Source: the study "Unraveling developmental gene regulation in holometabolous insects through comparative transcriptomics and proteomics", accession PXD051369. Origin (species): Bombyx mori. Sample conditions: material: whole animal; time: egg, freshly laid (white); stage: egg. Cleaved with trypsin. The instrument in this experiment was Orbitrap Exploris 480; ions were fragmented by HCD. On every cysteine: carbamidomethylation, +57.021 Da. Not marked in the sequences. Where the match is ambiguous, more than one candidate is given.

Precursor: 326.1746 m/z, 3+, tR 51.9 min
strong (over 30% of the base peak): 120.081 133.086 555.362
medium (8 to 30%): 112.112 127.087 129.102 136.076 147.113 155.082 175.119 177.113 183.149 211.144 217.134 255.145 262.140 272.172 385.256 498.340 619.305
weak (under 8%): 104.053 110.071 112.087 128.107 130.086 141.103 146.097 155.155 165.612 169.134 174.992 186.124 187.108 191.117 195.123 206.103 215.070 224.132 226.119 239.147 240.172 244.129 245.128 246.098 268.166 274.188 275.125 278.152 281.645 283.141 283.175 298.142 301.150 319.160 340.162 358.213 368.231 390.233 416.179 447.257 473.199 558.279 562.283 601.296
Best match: [Delta:H(2)C(2)]-LAFGDGKDK
Confidence: 0.85
Matched intensity: 33% | Order not shown by the fragments: L1-A2
Identified fragments:
147.113 → y1
262.140 → y2
390.233 → y3
447.257 → y4
224.132 → y4^2+
562.283 → y5
281.645 → y5^2+
619.305 → y6
211.144 → b2
358.213 → b3
129.102 → y1-H2O
130.086 → y1-NH3
244.129 → y2-H2O
187.108 → y3-NH3^2+
601.296 → y6-H2O
301.150 → y6-H2O^2+
112.112 → a1
183.149 → a2
416.179 → internal DGKD
120.081 → immonium F